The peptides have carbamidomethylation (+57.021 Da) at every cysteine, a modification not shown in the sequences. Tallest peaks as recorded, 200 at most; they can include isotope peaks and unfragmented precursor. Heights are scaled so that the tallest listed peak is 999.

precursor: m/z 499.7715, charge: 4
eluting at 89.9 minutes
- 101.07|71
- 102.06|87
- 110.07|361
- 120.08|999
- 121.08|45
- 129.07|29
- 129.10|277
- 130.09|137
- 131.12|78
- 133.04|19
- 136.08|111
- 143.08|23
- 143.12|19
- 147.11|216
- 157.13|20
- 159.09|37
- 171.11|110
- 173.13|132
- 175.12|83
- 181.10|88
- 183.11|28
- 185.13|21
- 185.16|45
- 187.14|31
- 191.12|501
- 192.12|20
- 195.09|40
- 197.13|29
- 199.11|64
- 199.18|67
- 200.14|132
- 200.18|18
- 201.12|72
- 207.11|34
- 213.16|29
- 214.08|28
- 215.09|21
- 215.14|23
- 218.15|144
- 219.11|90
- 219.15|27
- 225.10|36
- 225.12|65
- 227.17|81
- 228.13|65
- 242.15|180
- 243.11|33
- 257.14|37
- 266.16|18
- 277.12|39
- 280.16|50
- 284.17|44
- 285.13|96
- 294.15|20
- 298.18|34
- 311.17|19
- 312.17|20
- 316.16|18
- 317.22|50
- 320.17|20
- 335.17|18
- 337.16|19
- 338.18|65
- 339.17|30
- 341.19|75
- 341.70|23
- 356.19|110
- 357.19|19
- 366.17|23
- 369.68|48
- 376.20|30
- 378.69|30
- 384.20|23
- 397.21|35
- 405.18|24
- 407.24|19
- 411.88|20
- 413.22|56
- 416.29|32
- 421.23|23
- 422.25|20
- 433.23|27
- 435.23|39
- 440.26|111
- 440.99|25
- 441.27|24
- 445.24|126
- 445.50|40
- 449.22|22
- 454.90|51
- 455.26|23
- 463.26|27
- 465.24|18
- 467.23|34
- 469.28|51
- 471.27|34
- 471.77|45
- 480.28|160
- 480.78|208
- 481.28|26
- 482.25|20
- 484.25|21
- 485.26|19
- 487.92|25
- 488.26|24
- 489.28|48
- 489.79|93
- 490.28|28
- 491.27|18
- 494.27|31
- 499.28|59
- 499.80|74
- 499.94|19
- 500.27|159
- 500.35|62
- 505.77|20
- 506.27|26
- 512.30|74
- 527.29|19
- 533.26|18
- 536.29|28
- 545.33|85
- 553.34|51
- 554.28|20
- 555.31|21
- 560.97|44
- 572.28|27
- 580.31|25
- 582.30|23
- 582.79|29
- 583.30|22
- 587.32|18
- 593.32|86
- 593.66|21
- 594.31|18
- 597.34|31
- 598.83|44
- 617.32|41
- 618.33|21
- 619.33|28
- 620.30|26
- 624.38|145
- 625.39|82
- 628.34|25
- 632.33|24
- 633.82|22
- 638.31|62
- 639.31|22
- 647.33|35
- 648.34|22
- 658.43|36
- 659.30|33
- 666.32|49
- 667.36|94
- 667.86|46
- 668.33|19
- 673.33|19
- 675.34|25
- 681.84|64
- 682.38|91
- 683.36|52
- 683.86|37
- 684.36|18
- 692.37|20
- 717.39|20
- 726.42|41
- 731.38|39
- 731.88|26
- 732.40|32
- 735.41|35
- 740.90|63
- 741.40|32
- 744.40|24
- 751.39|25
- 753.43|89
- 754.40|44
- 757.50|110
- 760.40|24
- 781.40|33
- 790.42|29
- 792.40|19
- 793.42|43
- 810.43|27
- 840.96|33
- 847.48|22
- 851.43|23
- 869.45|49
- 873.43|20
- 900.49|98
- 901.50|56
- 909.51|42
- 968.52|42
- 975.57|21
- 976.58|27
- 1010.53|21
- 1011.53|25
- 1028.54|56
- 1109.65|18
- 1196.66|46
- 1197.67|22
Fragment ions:
  147.11 y1 +K
  218.15 y2 +A
  317.22 y3 +V
  416.29 y4 +V
  545.33 y5 +E
  341.70 y6++ +H
  228.13 y6+++
  909.51 y8 +VQ
  455.26 y8++
  555.31 y10++ +SL
  1196.66 y11 +S
  598.83 y11++
  667.36 y12++ +H
  445.24 y12+++
  740.90 y13++ +F
  494.27 y13+++
  790.42 y14++ +V
  527.29 y14+++
  840.96 y15++ +T
  560.97 y15+++
  593.32 y16+++ +P
  219.11 b2 +AF
  617.32 b17+++
  129.10 y1-H2O
  130.09 y1-NH3
  200.14 y2-H2O
  201.12 y2-NH3
  793.42 y7-NH3
  397.21 y7-NH3++
  191.12 a2
  143.12 internal VA-CO
  171.11 internal VA
  181.10 internal PT-H2O
  185.16 internal LV-CO
  199.11 internal PT
  213.16 internal LV
  225.10 internal HS
  257.14 internal FH-CO
  280.16 internal PTV-H2O
  285.13 internal FH
  298.18 internal PTV
  465.24 internal HEVV
  582.30 internal PTVFH
  101.07 immonium Q
  102.06 immonium E
  110.07 immonium H
  120.08 immonium F
  121.08 immonium F 13C
  192.12 a2 13C
  593.66 y16+++ 13C
  667.86 y12++ 13C
  741.40 y13++ 13C
  1197.67 y11 13C
First choice: AFPTVFHSSLVQHEVVAK (high)
Mods: none
Monoisotopic mass: 1995.0578 Da
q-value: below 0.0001
Source protein: N-fatty-acyl-amino acid synthase/hydrolase PM20D1 (Pm20d1, Q8C165)
Residues: 86-103
Organism: Mus musculus
Further peaks fit a co-eluting peptide: IQNIQFEAIVGHK [z=3] - b2 242.15, y2 284.17, b3 356.19, y4 440.26, b4 469.28, y5 553.34, b5 597.34, y6 624.38, b6 744.40, y7 753.43, y8 900.49

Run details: Organism(s): Mus musculus. The sample: genotype: wild type; material: intestine; extract: integral membrane fraction (carbonate-extracted); time: adult. Enzymatic digestion was performed using trypsin.